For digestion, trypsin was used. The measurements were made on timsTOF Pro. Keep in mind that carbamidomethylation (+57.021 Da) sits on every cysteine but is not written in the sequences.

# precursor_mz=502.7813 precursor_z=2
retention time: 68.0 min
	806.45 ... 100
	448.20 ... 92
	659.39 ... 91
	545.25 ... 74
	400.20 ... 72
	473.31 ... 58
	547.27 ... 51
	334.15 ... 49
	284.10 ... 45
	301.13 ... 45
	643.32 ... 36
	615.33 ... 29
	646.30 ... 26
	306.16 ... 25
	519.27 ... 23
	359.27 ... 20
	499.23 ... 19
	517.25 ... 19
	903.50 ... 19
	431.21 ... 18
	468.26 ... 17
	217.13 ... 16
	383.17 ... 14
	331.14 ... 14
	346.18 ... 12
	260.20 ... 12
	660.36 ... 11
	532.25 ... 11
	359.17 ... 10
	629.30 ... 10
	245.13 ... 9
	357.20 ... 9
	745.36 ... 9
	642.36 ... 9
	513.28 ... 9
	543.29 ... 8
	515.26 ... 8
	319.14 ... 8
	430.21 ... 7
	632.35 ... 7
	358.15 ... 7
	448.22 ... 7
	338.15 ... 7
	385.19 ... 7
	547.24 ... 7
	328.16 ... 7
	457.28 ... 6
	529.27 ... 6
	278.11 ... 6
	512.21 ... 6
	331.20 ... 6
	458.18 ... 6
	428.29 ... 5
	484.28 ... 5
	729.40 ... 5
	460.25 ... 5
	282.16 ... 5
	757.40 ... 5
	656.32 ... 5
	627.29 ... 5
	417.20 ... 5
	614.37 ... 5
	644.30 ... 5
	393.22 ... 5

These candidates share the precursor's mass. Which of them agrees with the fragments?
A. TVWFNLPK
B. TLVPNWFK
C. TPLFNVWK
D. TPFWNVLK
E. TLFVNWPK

TPFWNVLK, listed as D.

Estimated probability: 0.99
Peak identities: 260.20 is y2; 328.16 is b3-H2O; 346.18 is b3; 359.27 is y3; 400.20 is internal WNV; 431.21 is internal PFW; 448.20 is internal FWN; 473.31 is y4; 513.28 is internal WNVL; 532.25 is b4; 545.25 is internal PFWN; 547.27 is internal FWNV; 642.36 is y5-NH3; 646.30 is b5; 659.39 is y5; 745.36 is b6; 757.40 is internal PFWNVL; 806.45 is y6; 903.50 is y7